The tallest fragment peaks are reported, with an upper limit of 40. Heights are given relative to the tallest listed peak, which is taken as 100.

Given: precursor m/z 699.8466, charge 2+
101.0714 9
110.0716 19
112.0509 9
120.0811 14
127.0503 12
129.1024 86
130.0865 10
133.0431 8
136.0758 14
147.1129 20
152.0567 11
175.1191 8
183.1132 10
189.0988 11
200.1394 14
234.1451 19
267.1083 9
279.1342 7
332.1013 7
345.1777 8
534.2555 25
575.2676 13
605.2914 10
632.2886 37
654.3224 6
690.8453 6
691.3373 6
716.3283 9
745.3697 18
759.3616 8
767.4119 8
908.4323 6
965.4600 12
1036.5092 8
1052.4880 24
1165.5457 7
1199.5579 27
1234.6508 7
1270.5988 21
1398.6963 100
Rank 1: KAFSGYLGPDESK
P(correct): 0.99
Modified residues: none | Molecular formula: C63H95N15O21 | Monoisotopic mass: 1397.6827 Da | Mass error: -2.9 ppm | Cleavages seen: 11 of 12 | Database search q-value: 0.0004 | From protein: S-formylglutathione hydrolase (Esd, Q9R0P3) | Species: Mus musculus
Assigned peaks: y1 at 147.1129; y2 at 234.1451; y5 at 575.2676; y6 at 632.2886; y7 at 745.3697; y8 at 908.4323; y9 at 965.4600; y10 at 1052.4880; y11 at 1199.5579; y12 at 1270.5988; b2 at 200.1394; b6 at 654.3224; b7 at 767.4119; b10 at 1036.5092; b11 at 1165.5457; y1-H2O at 129.1024; y1-NH3 at 130.0865; y3-H2O at 345.1777; b2-NH3 at 183.1132; precursor-H2O++ at 690.8453; precursor-NH3++ at 691.3373; precursor at 1398.6963; imm F at 120.0811; imm Y at 136.0758

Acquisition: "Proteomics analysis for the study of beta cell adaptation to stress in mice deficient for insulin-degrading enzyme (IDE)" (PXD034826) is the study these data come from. Species of origin: Mus musculus. Sample conditions: strain: NOD; material: pancreatic islets. Peptides were produced with trypsin as the protease. The mass spectrometer was timsTOF. Fragment peaks have been charge-reduced to 1+ wherever their charge could be determined.